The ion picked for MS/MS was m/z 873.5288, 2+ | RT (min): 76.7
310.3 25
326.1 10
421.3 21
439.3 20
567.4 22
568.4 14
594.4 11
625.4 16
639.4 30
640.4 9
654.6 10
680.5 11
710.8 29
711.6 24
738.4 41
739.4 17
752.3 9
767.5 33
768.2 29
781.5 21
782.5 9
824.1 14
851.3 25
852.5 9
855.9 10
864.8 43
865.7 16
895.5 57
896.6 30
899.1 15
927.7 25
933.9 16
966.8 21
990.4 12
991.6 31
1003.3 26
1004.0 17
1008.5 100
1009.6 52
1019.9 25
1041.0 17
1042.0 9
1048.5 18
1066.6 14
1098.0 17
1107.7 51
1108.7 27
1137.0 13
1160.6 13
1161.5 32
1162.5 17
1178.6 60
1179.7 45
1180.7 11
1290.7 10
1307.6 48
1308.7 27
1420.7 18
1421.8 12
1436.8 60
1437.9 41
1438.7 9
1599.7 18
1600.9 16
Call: VLLLEAVINTIKEYK
Estimated probability: 99%
Modified residues: none; Formula: C82H140N18O23; Calculated mass: 1745.0339 Da; Explained intensity: 68%; Bonds covered: 13 of 14; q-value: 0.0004; Protein match: (S)-3-amino-2-methylpropionate transaminase (CGI_10025808, K1QXS3); Protein's organism: Magallana gigas; Residues the ladder does not order: K12-E13
Marked peaks:
- y2, 310.3
- b3, 326.1
- b4-H2O, 421.3
- b4 or y3, 439.3
- y4, 567.4
- b6, 639.4
- b6 isotope, 640.4
- y11++ or b12++, 654.6
- y5, 680.5
- b7, 738.4
- b7 isotope, 739.4
- y13++, 767.5
- y6, 781.5
- y6 isotope, 782.5
- y14++, 824.1
- b8, 851.3
- b8 isotope, 852.5
- prec-H2O++, 864.8
- y7, 895.5
- y7 isotope, 896.6
- y8-H2O, 990.4
- y8, 1008.5
- y8 isotope, 1009.6
- b10-H2O, 1048.5
- b10, 1066.6
- y9, 1107.7
- y9 isotope, 1108.7
- y10-H2O, 1160.6
- y10, 1178.6
- b12-NH3 or y11-NH3, 1290.7
- y11, 1307.6
- y11 isotope, 1308.7
- y12, 1420.7
- y12 isotope, 1421.8
- b13, 1436.8
- b13 isotope, 1437.9
- b14, 1599.7
- b14 isotope, 1600.9

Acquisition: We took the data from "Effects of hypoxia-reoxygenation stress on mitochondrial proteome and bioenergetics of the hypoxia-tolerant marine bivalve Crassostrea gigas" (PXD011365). Sample species: Magallana gigas. Experimental condition: material: gill mitochondria. Proteolytic enzyme: trypsin. Ion dissociation was performed by CID. Fragment tolerance: 0.5 m/z.